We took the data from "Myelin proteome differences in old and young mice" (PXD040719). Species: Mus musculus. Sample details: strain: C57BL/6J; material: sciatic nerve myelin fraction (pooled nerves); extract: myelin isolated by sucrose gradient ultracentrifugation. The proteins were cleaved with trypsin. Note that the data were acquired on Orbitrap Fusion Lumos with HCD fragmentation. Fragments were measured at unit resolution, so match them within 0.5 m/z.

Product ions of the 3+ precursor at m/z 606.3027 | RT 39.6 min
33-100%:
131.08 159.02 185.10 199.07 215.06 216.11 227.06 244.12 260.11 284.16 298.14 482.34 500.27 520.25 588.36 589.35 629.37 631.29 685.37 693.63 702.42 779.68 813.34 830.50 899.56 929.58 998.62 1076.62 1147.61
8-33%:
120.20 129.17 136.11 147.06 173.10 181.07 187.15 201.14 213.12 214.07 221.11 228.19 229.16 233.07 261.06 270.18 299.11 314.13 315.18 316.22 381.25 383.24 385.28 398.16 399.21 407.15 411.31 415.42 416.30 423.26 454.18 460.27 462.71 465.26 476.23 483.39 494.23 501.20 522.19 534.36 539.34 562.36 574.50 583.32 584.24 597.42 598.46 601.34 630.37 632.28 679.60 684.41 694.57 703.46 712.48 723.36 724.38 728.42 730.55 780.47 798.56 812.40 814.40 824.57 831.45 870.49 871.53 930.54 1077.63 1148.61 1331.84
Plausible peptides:
* SATPEALAFVQAMTDHK | 99%
Calculated monoisotopic mass: 1815.8825 Da; Precursor mass error: +2.1 ppm; Explained intensity: 39%; Cleavages seen: 13 of 16; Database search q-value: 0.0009; Taxon: Mus musculus; Measured neutral mass: 1815.886 Da; Residues the ladder does not order: S1-A2, P4-E5, A6-L7
Annotated peaks: 120.20 is imm F; 129.17 is y1-H2O+; 131.08 is a2+; 147.06 is y1+; 159.02 is b2+; 260.11 is b3+; 284.16 is y2+; 381.25 is y3-H2O+; 399.21 is y3+; 465.26 is y8++; 494.23 is b10++; 500.27 is y4+; 501.20 is y4+ 13C; 520.25 is y14+++; 574.50 is y10++; 631.29 is y5+; 632.28 is y5+ 13C; 684.41 is y6-H2O+; 702.42 is y6+; 703.46 is y6+ 13C; 779.68 is y14++; 812.40 is y7-H2O+; 830.50 is y7+; 831.45 is y7+ 13C; 870.49 is b9-H2O+; 871.53 is b9-H2O+ 13C; 929.58 is y8+; 930.54 is y8+ 13C; 1076.62 is y9+; 1077.63 is y9+ 13C; 1147.61 is y10+; 1148.61 is y10+ 13C; 1331.84 is y12+